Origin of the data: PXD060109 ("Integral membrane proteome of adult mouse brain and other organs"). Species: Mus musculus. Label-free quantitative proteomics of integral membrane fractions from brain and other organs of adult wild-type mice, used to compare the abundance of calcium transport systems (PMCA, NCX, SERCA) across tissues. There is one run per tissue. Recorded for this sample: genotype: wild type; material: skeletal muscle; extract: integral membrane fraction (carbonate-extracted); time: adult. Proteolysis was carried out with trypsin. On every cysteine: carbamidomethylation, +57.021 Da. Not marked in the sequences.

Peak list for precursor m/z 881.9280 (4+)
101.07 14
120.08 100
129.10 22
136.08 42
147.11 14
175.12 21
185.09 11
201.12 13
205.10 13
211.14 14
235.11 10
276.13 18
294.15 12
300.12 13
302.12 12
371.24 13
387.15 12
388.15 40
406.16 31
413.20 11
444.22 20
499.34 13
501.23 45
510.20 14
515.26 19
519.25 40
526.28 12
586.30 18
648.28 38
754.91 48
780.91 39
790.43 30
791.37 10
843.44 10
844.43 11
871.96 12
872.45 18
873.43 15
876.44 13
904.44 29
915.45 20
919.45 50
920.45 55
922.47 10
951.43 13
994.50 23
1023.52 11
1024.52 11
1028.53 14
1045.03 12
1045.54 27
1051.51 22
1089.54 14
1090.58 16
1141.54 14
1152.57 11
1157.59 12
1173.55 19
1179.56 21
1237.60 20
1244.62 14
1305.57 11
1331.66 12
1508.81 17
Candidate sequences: unidentified
Measured neutral mass: 3523.683 Da